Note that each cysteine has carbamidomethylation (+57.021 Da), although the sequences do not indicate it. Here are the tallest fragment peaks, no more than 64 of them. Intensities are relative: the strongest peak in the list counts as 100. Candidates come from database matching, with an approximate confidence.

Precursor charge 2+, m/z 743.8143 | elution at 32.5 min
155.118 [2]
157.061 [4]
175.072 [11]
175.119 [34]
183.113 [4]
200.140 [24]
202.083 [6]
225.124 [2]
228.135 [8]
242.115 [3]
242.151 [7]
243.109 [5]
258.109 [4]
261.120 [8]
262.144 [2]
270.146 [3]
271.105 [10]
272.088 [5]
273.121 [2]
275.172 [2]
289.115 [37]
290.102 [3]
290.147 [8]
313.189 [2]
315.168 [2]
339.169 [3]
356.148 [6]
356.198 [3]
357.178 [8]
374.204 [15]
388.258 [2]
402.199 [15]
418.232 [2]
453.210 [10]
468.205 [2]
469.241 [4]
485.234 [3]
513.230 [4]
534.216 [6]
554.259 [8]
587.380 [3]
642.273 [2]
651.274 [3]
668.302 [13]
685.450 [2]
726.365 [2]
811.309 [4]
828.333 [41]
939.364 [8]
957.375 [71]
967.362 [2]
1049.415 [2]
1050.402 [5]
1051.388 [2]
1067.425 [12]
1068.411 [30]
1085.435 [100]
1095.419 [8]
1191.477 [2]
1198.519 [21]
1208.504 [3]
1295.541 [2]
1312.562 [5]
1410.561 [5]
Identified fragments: {"y1 +R": 175.119, "y2 +D": 290.147, "y3 +Y": 453.210, "y4 +T": 554.259, "y5 +N": 668.302, "y6 +C": 828.333, "y7 +E": 957.375, "y8 +Q": 1085.435, "y9 +I": 1198.519, "y10 +N": 1312.562, "b2 +SS": 175.072, "b3 +N": 289.115, "b4 +I": 402.199, "y2-NH3": 273.121, "y5-NH3": 651.274, "y6-NH3": 811.309, "y7-H2O": 939.364, "y8-H2O": 1067.425, "y8-NH3": 1068.411, "y8-H2O++": 534.216, "y10-NH3": 1295.541, "b2-H2O": 157.061, "b3-H2O": 271.105, "b3-NH3": 272.088, "b5-NH3": 513.230, "b6-NH3": 642.273, "a3": 261.120, "a4": 374.204, "internal NI-CO": 200.140, "internal SN": 202.083, "internal NI": 228.135, "internal IQ": 242.151, "internal QE": 258.109, "internal SNI": 315.168, "internal NIQE": 485.234}
Sequence: SSNIQECNTYDR
Probability correct: 99%
PTMs: only the fixed ones; Formula: C58H91N19O25S; Error: -0.9 ppm; Bonds covered: 10 of 11

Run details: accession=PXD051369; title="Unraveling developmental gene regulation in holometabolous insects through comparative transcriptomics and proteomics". The sample was obtained from Bombyx mori. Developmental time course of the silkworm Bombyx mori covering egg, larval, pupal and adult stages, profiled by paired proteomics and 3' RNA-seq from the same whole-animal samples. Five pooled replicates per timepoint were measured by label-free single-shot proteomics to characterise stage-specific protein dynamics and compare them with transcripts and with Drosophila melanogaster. The sample was digested using trypsin. Acquired on Orbitrap Exploris 480 with HCD.